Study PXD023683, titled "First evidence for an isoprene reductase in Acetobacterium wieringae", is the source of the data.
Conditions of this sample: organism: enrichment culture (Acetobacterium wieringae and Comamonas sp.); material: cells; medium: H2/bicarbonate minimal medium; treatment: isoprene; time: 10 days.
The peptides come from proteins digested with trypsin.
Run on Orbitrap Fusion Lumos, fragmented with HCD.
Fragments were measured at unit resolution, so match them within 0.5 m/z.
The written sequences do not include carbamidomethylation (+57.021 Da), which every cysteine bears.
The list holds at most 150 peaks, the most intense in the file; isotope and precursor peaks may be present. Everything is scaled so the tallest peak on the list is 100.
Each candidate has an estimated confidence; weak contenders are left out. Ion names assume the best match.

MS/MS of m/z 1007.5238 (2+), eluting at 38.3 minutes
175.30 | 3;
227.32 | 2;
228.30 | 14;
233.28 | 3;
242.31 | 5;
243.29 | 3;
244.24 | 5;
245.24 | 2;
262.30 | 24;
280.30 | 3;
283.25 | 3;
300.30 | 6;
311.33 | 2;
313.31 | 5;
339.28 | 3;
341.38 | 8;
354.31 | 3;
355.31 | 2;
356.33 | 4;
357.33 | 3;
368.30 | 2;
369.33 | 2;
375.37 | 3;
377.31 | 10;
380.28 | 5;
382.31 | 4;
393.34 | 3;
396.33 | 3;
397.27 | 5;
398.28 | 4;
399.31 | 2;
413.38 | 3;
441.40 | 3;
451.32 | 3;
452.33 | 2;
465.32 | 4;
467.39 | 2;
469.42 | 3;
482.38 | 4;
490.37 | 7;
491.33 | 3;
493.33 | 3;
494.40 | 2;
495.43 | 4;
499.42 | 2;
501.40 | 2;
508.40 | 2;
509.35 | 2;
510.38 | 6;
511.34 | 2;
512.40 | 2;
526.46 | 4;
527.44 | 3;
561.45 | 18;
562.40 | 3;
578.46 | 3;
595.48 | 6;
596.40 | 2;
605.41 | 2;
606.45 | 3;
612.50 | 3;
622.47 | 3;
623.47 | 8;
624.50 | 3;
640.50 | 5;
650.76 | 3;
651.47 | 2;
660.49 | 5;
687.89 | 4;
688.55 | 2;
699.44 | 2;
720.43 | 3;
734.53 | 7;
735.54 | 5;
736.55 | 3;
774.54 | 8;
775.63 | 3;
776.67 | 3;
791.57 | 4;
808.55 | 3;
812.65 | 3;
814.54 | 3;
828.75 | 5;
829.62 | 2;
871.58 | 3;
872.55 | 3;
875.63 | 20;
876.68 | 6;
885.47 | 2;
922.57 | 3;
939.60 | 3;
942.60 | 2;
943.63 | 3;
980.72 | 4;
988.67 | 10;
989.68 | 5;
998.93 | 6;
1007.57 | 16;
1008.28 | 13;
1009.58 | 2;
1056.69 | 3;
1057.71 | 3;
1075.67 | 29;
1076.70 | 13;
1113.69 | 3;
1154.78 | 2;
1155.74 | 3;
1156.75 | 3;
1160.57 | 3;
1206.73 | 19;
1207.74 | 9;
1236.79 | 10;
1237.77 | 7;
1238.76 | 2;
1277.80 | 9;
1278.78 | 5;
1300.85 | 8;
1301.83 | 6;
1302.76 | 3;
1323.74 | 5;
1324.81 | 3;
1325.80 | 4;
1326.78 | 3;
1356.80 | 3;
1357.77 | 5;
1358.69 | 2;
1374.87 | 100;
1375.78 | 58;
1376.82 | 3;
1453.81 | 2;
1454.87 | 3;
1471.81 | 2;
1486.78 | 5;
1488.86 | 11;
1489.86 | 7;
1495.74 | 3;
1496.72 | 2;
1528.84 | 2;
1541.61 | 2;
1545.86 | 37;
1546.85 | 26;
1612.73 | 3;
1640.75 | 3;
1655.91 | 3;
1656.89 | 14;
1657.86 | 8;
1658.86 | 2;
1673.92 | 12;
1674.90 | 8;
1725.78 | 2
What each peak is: 175.30 [y(1)], 228.30 [b(3)], 244.24 [y(2)-18], 262.30 [y(2)], 313.31 [a(4)], 341.38 [b(4)], 377.31 [y(3)], 441.40 [a(5)], 451.32 [b(5)-18], 469.42 [b(5)], 490.37 [y(4)], 491.33 [y(4) isotope], 508.40 [b(6)-18], 509.35 [b(6)-17], 526.46 [b(6)], 561.45 [y(5)], 562.40 [y(5) isotope], 612.50 [a(7)], 622.47 [b(7)-18], 623.47 [b(7)-17], 624.50 [b(7)-17 isotope], 640.50 [b(7)], 660.49 [y(6)], 720.43 [b(8)-17], 774.54 [y(7)], 775.63 [y(7) isotope], 791.57 [b(9)-17], 808.55 [b(9)], 875.63 [y(8)], 876.68 [y(8) isotope], 922.57 [b(10)-17], 939.60 [b(10)], 988.67 [y(9)], 989.68 [y(9) isotope], 1009.58 [b(11)-17], 1075.67 [y(10)], 1076.70 [y(10) isotope], 1206.73 [y(11)], 1207.74 [y(11) isotope], 1277.80 [y(12)], 1278.78 [y(12) isotope], 1356.80 [y(13)-18], 1357.77 [y(13)-17], 1358.69 [y(13)-17 isotope], 1374.87 [y(13)], 1375.78 [y(13) isotope], 1453.81 [b(15)], 1471.81 [y(14)-17], 1488.86 [y(14)], 1489.86 [y(14) isotope], 1528.84 [y(15)-17], 1545.86 [y(15)], 1546.85 [y(15) isotope], 1655.91 [y(16)-18], 1656.89 [y(16)-17], 1657.86 [y(16)-17 isotope], 1673.92 [y(16)], 1674.90 [y(16) isotope]
Likeliest peptide: GGLLQGNPAMSITNVAIDSR
Reliability: 99%
PTMs: none; Elemental formula: C84H144N26O29S; Calculated monoisotopic mass: 2013.0313 Da; Precursor mass error: +0.9 ppm; Bond coverage: 17 of 19; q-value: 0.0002; Residues the ladder does not order: G1-L3